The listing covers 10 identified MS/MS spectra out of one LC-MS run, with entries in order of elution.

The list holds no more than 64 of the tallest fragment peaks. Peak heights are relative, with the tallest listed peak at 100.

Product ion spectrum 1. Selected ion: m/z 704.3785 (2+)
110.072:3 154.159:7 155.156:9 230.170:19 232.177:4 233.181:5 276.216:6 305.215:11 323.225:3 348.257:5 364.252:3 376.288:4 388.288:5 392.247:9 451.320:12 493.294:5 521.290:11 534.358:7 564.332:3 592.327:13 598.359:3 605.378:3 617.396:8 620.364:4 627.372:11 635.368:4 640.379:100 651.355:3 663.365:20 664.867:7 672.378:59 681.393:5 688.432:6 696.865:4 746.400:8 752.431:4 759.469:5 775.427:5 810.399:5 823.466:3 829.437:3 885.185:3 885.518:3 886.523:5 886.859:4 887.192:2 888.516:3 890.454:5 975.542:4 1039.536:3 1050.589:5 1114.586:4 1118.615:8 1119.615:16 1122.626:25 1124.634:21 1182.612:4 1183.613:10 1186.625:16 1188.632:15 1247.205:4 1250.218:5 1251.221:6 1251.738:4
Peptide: (+304.21)-SEAAM(+15.99)M(+15.99)K(+304.21)
Confidence in the match: 90%
Formula: C46[13C]14H104N10[15N]4O19S2
Monoisotopic mass: 1406.7395 Da
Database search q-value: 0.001
From protein: Protein AAR2 homolog (AAR2, Q9Y312)
Protein's organism: Homo sapiens
Assignments:
precursor-CH4SO^2: 672.378
b_4: 663.365
b_3: 592.327
y_1: 451.320
b_2: 521.290
intact tag: 305.215
b_1: 392.247
b_5-CH4SO: 746.400
y_2-CH4SO: 534.358
y_3-CH4SO: 681.393
b_5: 810.399
a_2: 493.294
y_4-CH4SO: 752.431
a_4: 635.368
y_2: 598.359
a_1: 364.252
a_3: 564.332
y_5-CH4SO: 823.466

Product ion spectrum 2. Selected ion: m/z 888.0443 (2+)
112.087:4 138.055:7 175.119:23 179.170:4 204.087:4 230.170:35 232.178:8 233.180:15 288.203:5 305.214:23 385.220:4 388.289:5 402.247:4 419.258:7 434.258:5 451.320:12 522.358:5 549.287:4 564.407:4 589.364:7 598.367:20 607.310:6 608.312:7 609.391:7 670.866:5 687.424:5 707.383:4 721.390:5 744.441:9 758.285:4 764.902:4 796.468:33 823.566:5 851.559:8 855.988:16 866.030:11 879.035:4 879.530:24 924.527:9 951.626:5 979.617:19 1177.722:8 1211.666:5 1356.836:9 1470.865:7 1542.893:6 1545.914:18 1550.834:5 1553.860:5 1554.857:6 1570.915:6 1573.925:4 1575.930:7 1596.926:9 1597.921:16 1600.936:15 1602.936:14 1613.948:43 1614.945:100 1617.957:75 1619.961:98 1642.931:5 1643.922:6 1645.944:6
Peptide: (+304.21)-NK(+304.21)QPTPVNIR
Confidence in the match: 99%
Formula: C66[13C]14H137N19[15N]4O21
Monoisotopic mass: 1774.0710 Da
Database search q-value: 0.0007
From protein: Chromatin target of PRMT1 protein (CHTOP, Q9Y3Y2)
Protein's organism: Homo sapiens
Assignments:
y_7: 796.468
precursor-NH3^2: 879.530
intact tag: 305.214
y_1: 175.119
y_5: 598.367
b_3: 979.617
b_8^2: 744.441
y_9: 1356.836
y_8: 924.527
b_2: 851.559
b_5: 1177.722
b_8-NH3: 1470.865
b_1: 419.258
b_5^2: 589.364
a_3: 951.626
a_2: 823.566
b_7^2: 687.424
y_2: 288.203
immonium R-NH3: 112.087
y_3-NH3: 385.220
y_3: 402.247
precursor-H2O^2: 879.035

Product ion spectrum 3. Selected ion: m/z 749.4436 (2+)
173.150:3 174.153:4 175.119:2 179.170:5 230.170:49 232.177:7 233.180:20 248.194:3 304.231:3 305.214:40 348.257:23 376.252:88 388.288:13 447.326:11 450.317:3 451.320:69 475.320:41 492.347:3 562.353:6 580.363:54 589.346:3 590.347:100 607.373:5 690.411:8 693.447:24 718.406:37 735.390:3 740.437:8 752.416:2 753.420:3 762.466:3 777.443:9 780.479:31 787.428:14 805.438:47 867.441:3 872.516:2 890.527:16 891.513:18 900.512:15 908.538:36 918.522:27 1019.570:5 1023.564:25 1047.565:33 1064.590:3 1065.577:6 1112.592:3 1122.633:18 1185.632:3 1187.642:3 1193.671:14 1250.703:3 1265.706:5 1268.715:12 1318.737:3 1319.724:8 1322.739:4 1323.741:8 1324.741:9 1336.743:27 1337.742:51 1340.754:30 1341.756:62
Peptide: (+304.21)-AVDQSIEK(+304.21)
Confidence in the match: 99%
Formula: C53[13C]14H114N12[15N]4O21
Monoisotopic mass: 1496.8696 Da
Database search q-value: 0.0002
From protein: Lysosome membrane protein 2 (SCARB2, Q14108)
Protein's organism: Homo sapiens
Assignments:
b_3: 590.347
b_1: 376.252
y_1: 451.320
y_2: 580.363
b_5: 805.438
b_2: 475.320
intact tag: 305.214
b_4: 718.406
y_5: 908.538
b_7: 1047.565
y_4: 780.479
b_6: 918.522
y_6: 1023.564
y_3: 693.447
a_1: 348.257
y_5-NH3: 891.513
y_7: 1122.633
y_5-H2O: 890.527
b_6-H2O: 900.512
b_5-H2O: 787.428
a_2: 447.326
a_5: 777.443
a_4: 690.411
precursor-H2O^2: 740.437
a_3: 562.353
a_7: 1019.570
y_4-H2O: 762.466

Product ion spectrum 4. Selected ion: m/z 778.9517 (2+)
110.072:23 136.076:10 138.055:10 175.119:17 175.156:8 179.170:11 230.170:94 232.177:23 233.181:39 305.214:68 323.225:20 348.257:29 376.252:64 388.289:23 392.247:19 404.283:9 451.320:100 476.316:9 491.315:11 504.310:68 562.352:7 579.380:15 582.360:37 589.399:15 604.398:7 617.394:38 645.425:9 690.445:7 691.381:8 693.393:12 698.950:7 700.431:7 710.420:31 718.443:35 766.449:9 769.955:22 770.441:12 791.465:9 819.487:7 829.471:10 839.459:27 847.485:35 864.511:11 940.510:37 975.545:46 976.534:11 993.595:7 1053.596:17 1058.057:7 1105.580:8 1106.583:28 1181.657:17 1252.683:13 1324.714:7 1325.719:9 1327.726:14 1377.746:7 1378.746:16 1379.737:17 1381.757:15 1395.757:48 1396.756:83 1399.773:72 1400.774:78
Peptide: (+304.21)-AQLTEQMK(+304.21)
Confidence in the match: 99%
Formula: C55[13C]14H119N13[15N]4O20S
Monoisotopic mass: 1555.8889 Da
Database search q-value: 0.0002
Assignments:
y_1: 451.320
intact tag: 305.214
b_2: 504.310
b_1: 376.252
b_6: 975.545
b_3: 617.394
y_2: 582.360
y_5: 940.510
b_4: 718.443
b_5: 847.485
y_3: 710.420
a_1: 348.257
b_7: 1106.583
y_4: 839.459
y_6: 1053.596
y_7: 1181.657
a_3: 589.399
y_3-NH3: 693.393
precursor-NH3^2: 770.441
b_5-H2O: 829.471
a_2: 476.316
a_5: 819.487
b_4-H2O: 700.431
a_4: 690.445

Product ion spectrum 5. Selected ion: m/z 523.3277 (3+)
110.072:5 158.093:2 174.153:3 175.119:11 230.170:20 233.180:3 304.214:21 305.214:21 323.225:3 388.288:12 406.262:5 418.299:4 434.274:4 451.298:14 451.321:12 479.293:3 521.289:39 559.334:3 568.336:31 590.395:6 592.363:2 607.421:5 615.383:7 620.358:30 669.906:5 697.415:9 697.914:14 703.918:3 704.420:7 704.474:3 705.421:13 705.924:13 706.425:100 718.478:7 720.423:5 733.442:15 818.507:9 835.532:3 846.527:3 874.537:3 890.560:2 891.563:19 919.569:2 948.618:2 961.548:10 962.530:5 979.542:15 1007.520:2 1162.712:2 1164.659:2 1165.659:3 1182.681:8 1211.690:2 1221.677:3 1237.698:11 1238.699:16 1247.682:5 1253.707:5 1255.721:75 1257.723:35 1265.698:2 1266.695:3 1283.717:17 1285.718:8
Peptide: (+304.21)-TDVILDRK(+304.21)
Confidence in the match: 99%
Formula: C57[13C]14H124N14[15N]4O20
Monoisotopic mass: 1566.9590 Da
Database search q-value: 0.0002
From protein: Normal mucosa of esophagus-specific gene 1 protein (NMES1, Q9C002)
Protein's organism: Homo sapiens
Assignments:
b_2: 521.289
b_3: 620.358
intact tag: 305.214
y_2^2: 304.214
b_4: 733.442
y_3-NH3: 705.421
y_1: 451.321
b_6: 961.548
y_4-NH3: 818.507
y_2-NH3: 590.395
b_1: 406.262
y_2: 607.421
b_7^2: 559.334
b_5: 846.527
y_4: 835.532
a_3: 592.363
y_5: 948.618
y_7: 1162.712

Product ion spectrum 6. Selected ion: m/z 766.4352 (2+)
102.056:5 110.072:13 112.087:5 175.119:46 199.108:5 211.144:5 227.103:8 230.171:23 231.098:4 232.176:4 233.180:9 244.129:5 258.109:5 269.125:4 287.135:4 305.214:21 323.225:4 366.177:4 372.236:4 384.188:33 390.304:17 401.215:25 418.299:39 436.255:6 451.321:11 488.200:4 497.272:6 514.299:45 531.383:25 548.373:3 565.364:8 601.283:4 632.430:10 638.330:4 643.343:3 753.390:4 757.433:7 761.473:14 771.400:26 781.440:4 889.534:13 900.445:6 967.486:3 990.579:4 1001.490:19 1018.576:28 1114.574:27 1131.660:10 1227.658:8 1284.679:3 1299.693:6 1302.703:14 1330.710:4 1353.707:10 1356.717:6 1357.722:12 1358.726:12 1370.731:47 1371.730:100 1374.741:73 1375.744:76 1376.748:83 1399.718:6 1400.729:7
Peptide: (+304.21)-LITEQELPER
Confidence in the match: 99%
Formula: C61[13C]7H115N15[15N]2O22
Monoisotopic mass: 1530.8578 Da
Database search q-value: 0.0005
From protein: Dynamin-binding protein (DNMBP, Q6XZF7)
Protein's organism: Homo sapiens
Assignments:
y_1: 175.119
y_4: 514.299
b_1: 418.299
y_3-NH3: 384.188
b_6: 1018.576
y_9: 1114.574
y_6: 771.400
b_2: 531.383
y_3: 401.215
intact tag: 305.214
y_8: 1001.490
a_1: 390.304
b_4: 761.473
b_5: 889.534
b_7: 1131.660
b_3: 632.430
precursor-H2O^2: 757.433
y_4-NH3: 497.272
y_7: 900.445
immonium R-NH3: 112.087
immonium E: 102.056
internal TEQE: 488.200
y_2-NH3: 287.135
y_6-H2O: 753.390
a_6: 990.579
y_5: 643.343

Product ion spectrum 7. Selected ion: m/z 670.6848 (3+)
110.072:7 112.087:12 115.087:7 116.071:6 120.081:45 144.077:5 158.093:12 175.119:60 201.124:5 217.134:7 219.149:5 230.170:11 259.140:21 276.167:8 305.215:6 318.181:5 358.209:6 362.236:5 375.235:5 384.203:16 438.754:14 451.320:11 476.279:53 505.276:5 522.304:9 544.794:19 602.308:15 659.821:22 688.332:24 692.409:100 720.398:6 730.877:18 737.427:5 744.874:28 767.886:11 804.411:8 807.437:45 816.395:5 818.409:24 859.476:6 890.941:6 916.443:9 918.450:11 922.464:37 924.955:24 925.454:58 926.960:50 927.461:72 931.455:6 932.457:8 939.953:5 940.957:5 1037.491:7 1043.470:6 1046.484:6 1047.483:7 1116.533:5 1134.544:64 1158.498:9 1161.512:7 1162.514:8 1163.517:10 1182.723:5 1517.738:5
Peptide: (+304.21)-GNPFRPDDDGIFVTR
Confidence in the match: 99%
Formula: C83[13C]7H137N23[15N]2O27
Monoisotopic mass: 2009.0291 Da
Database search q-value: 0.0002
From protein: Erbin (ERBIN, Q96RT1)
Protein's organism: Homo sapiens
Assignments:
y_6: 692.409
y_10: 1134.544
y_1: 175.119
b_2: 476.279
immonium F: 120.081
y_7: 807.437
y_8: 922.464
b_11^2: 744.874
b_12^2: 818.409
b_10^2: 688.332
b_9^2: 659.821
y_2-NH3: 259.140
b_7^2: 544.794
b_8^2: 602.308
b_5^2: 438.754
y_1-NH3: 158.093
immonium R-NH3: 112.087
y_13^2: 767.886
y_4: 522.304
y_2: 276.167
y_9: 1037.491
b_5-NH3: 859.476
intact tag: 305.215
y_3-NH3: 358.209
b_4: 720.398
internal GIF: 318.181
y_13-NH3: 1517.738
y_4-NH3: 505.276
y_3: 375.235
y_14-NH3^2: 816.395
b_1: 362.236
y_10-H2O: 1116.533
internal VT: 201.124

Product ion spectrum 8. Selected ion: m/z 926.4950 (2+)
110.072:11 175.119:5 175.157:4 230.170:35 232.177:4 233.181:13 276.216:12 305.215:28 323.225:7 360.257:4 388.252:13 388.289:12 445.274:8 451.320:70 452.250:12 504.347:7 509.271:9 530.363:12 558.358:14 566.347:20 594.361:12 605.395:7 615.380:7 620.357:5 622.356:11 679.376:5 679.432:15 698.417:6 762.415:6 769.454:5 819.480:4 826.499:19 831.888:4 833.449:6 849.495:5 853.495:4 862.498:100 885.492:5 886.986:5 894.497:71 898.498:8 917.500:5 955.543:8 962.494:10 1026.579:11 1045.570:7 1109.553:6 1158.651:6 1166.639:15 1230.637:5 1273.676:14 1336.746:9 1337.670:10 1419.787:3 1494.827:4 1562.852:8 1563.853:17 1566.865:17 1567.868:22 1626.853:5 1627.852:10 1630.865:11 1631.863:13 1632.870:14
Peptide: (+304.21)-M(+15.99)GIGM(+15.99)AEFLDK(+304.21)
Confidence in the match: 99%
Formula: C69[13C]14H136N14[15N]4O24S2
Monoisotopic mass: 1850.9767 Da
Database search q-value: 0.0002
From protein: Squalene synthase (FDFT1, P37268)
Protein's organism: Homo sapiens
Assignments:
precursor-CH4SO^2: 894.497
y_1: 451.320
intact tag: 305.215
y_2: 566.347
y_4: 826.499
y_3: 679.432
y_8-CH4SO: 1166.639
b_3-CH4SO: 558.358
a_3: 594.361
b_1: 452.250
b_3: 622.356
y_6: 1026.579
b_10-CH4SO: 1337.670
b_7-CH4SO: 962.494
b_2: 509.271
y_10-CH4SO: 1336.746
y_5: 955.543
b_2-CH4SO: 445.274
b_4-CH4SO: 615.380
b_5-CH4SO: 762.415
b_6-CH4SO: 833.449
b_4: 679.376
y_8: 1230.637
precursor-H2O^2: 917.500

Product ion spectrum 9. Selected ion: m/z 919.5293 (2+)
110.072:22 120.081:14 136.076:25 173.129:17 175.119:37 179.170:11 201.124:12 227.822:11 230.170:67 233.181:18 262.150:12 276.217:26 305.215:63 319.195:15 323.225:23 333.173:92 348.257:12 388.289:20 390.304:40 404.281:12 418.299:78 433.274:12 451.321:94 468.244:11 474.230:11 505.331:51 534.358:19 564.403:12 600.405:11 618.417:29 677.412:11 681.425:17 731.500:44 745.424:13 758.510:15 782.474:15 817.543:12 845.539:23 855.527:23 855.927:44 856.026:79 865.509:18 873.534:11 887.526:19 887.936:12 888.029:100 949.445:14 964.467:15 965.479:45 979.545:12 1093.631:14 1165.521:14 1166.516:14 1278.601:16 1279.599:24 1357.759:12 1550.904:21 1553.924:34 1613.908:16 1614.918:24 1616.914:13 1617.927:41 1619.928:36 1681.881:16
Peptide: (+304.21)-LSLLNM(+15.99)TFM(+15.99)K(+304.21)
Confidence in the match: 99%
Formula: C70[13C]14H142N14[15N]4O22S2
Monoisotopic mass: 1837.0339 Da
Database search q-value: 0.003
From protein: F-box only protein 28 (FBXO28, Q9NVF7)
Protein's organism: Homo sapiens
Assignments:
y_1: 451.321
b_1: 418.299
intact tag: 305.215
b_2: 505.331
b_4: 731.500
a_1: 390.304
b_3: 618.417
b_5: 845.539
y_2-CH4SO: 534.358
precursor-CH4SO^2: 887.526
y_3-CH4SO: 681.425
y_4-CH4SO: 782.474
b_7: 1093.631
immonium F: 120.081
y_3: 745.424
a_5: 817.543
b_3-H2O: 600.405

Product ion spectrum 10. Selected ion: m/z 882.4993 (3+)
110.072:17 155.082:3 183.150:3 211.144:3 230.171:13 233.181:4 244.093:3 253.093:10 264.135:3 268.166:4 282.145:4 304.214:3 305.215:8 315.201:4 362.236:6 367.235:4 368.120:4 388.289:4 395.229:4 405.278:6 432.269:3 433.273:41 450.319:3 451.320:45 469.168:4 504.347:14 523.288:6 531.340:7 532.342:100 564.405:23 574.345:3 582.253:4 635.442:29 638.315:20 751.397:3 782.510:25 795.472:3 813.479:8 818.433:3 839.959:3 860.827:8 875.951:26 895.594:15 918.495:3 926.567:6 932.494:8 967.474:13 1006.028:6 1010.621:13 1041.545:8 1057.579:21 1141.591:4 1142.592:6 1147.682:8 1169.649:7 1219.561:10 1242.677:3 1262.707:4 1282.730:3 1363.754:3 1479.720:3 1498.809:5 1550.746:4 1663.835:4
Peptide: (+304.21)-GAVPPSIQDLTDHDLFAIK(+304.21)
Confidence in the match: 99%
Formula: C108[13C]14H195N25[15N]4O35
Monoisotopic mass: 2644.4721 Da
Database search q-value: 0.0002
From protein: Splicing factor, arginine/serine-rich 19 (SCAF1, Q9H7N4)
Protein's organism: Homo sapiens
Assignments:
b_3: 532.342
y_1: 451.320
b_2: 433.273
y_3: 635.442
b_14^2: 875.951
y_4: 782.510
y_2: 564.405
y_16^2: 1057.579
internal PPSIQD: 638.315
immonium H: 110.072
y_5: 895.594
a_3: 504.347
y_6: 1010.621
internal DH: 253.093
b_15^2: 932.494
intact tag: 305.215
b_6: 813.479
b_17^2: 1041.545
y_7: 1147.682
b_9: 1169.649
b_7: 926.567
b_16^2: 1006.028
b_1: 362.236
internal PPSIQ: 523.288
a_2: 405.278
b_12: 1498.809
internal DHD: 368.120
internal PPSI: 395.229
internal TDHD: 469.168
internal AVP: 268.166
y_8: 1262.707
internal PPS: 282.145
b_6-H2O: 795.472
internal PPS-H2O: 264.135
y_9: 1363.754
internal QD: 244.093
y_7^2: 574.345
b_10: 1282.730
b_13^2: 818.433

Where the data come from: The sample: organism: Homo sapiens; influenza A virus; strain: A549; material: cells; fraction: F14. Proteolysis: trypsin. Which fragmentation method? HCD.